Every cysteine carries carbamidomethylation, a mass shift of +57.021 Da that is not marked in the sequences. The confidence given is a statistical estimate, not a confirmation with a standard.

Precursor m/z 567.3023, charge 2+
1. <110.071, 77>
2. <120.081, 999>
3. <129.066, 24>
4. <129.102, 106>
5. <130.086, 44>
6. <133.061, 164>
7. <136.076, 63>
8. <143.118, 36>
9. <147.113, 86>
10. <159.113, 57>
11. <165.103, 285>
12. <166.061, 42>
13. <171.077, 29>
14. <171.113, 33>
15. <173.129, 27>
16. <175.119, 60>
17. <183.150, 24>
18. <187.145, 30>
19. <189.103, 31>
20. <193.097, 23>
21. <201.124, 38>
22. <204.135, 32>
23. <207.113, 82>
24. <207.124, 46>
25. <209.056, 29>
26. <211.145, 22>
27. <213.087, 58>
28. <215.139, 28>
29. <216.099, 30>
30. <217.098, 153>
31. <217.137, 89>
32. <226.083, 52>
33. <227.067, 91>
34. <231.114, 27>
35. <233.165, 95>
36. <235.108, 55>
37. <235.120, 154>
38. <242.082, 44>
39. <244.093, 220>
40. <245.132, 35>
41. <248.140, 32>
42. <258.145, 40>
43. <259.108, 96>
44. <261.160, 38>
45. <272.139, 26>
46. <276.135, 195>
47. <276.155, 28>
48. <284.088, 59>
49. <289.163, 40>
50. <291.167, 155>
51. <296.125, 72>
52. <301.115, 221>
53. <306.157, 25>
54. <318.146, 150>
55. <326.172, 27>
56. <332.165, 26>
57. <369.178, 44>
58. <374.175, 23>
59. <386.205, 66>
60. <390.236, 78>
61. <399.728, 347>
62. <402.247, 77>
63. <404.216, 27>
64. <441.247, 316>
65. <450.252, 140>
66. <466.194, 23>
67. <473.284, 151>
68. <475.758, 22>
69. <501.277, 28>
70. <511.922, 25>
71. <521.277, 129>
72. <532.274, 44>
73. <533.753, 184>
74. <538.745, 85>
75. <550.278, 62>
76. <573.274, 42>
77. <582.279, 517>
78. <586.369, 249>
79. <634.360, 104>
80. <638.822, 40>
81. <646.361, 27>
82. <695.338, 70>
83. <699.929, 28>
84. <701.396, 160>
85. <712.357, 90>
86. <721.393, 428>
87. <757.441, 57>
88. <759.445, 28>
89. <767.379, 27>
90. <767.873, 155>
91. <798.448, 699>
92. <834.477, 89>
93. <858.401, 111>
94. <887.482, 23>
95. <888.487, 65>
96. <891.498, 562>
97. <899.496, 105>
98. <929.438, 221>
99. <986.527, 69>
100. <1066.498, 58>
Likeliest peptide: FSTPDLAINR
How sure: near certain, 99%
Next best: none
Calculated monoisotopic mass: 1132.5877 Da
Explained intensity: 36%
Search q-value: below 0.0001
Measured neutral mass: 1132.590 Da
Ions assigned: 120.081 (immonium F); 175.119 (y1+); 207.113 (a2+); 217.098 (b2-H2O+); 235.108 (b2+); 272.139 (y2-NH3+); 289.163 (y2+); 318.146 (b3-H2O+); 326.172 (int PDL); 399.728 (y7++); 402.247 (y3+); 441.247 (y8-H2O++); 450.252 (y8++); 473.284 (y4+); 586.369 (y5+); 701.396 (y6+); 798.448 (y7+); 899.496 (y8+); 986.527 (y9+)
Another precursor seems to contribute: DQGLSIMVSGK [z=2] - 147.113 (y1+); 204.135 (y2+); 244.093 (b2+); 291.167 (y3+); 301.115 (b3+); 390.236 (y4+); 521.277 (y5+); 634.360 (y6+); 721.393 (y7+); 834.477 (y8+); 891.498 (y9+)

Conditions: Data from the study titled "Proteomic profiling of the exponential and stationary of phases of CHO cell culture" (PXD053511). Sample: Cricetulus griseus. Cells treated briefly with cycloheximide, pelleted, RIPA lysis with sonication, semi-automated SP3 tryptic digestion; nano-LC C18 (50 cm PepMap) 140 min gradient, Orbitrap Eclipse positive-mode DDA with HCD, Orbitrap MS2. enzyme=trypsin. MS instrument: Orbitrap Eclipse | fragmentation: HCD.